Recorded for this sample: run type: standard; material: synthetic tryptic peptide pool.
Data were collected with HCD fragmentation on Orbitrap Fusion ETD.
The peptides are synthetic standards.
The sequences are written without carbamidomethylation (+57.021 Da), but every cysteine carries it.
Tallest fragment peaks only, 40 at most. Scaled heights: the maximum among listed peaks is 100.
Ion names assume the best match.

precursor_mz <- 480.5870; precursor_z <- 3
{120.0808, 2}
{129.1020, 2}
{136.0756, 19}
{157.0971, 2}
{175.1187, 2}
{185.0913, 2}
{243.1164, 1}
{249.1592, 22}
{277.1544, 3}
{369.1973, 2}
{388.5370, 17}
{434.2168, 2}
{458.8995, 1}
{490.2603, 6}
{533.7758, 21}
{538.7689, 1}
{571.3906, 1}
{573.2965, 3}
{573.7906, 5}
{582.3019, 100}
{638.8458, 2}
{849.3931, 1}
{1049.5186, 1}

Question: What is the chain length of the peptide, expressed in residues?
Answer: 11 residues.

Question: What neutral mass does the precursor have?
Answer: Taking the proton mass 1.00728 off the m/z and then multiplying by 3 gives 1438.739 Da.

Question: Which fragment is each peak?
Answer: 175.12 -> y1, 369.20 -> y5^2, 490.26 -> y7^2, 533.78 -> y8^2, 582.30 -> y9^2, 388.54 -> y9^3, 638.85 -> y10^2, 277.15 -> b2, 1049.52 -> y8-NH3, 573.30 -> y9-H2O^2, 573.79 -> y9-NH3^2, 249.16 -> a2, 157.10 -> internal PS-CO, 185.09 -> internal PS, 120.08 -> imm(F), 136.08 -> imm(Y)

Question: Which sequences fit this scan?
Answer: YLPSLEMFRQR 0.99